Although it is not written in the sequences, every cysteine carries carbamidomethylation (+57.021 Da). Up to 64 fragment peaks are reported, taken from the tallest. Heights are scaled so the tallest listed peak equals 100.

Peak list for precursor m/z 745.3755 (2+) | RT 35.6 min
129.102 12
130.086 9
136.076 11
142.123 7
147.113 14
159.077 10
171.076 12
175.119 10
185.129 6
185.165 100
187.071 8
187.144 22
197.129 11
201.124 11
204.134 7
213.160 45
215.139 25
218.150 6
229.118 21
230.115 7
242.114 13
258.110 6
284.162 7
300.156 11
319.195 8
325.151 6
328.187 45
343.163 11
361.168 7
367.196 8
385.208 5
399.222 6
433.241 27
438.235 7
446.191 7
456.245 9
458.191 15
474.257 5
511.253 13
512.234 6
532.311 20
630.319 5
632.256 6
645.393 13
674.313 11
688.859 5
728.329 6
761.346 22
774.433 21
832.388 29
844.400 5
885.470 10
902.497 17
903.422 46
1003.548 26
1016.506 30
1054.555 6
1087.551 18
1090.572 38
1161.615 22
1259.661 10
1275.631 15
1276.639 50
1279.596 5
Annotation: 147.11: y1 | 204.13: y2 | 367.20: y3 | 511.25: y5 | 674.31: y6 | 761.35: y7 | 832.39: y8 | 903.42: y9 | 1016.51: y10 | 1087.55: y11 | 1275.63: y13 | 215.14: b2 | 474.26: b5 | 129.10: y1-H2O | 130.09: y1-NH3 | 197.13: b2-H2O | 284.16: b3-H2O | 385.21: b4-H2O | 456.25: b5-H2O | 187.14: a2 | 230.12: internal-AAS | 136.08: Imm-Y
Proposed sequence: LTSTAIAASYGSYGK (prob. 0.99)
Elemental formula: C66H104N16O23
Monoisotopic mass: 1488.7460 Da
Cleavages seen: 11 of 14
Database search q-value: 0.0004
Measured neutral mass: 1488.736 Da
Order not shown by the fragments: L1-T2, S3-T4, G11-S12

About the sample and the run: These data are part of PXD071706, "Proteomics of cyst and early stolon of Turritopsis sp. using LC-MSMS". Conditions of this sample: organism: Turritopsis sp; material: early stolon; treatment: mechanical injury. The enzyme used for digestion was trypsin. Peptides were fragmented with HCD and the spectra were recorded on LTQ Orbitrap.